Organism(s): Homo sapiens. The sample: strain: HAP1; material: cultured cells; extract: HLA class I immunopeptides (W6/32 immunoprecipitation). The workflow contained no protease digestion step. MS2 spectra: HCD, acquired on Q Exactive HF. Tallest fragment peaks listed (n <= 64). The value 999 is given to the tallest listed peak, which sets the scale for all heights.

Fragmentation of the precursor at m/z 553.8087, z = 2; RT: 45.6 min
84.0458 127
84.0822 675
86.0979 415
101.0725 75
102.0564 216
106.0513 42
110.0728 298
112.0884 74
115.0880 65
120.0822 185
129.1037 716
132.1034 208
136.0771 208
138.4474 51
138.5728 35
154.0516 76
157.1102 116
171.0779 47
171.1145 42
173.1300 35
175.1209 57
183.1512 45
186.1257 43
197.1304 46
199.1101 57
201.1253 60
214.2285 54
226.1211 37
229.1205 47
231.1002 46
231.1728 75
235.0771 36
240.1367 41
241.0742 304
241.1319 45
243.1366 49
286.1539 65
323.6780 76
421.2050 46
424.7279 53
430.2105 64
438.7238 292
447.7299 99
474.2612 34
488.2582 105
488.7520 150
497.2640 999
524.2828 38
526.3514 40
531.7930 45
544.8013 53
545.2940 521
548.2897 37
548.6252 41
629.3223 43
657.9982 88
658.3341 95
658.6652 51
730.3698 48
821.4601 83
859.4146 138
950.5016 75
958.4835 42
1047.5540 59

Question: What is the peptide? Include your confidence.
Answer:
#1 REFGRTEVI (prob. 0.99)

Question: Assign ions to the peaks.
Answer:
545.29 prec-NH3(2+)
86.10 imm L/I
438.72 b_7(2+)
102.06 imm E
132.10 y_1
120.08 imm F
859.41 b_7-NH3
84.05 imm E-H2O
488.26 b_8(2+)
821.46 y_7
323.68 b_5(2+)
231.17 y_2
950.50 y_8
112.09 imm R-NH3
286.15 b_2
430.21 b_7-NH3(2+)
544.80 prec-H2O(2+)
730.37 b_6-NH3
629.32 b_5-NH3
958.48 b_8-NH3

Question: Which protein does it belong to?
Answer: Copine-5 (CPNE5, Q9HCH3), residues 60 to 68 (not unique: other genes encoding it, 2).

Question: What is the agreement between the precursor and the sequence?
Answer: Calc. m/z 553.8013, error +13.4 ppm.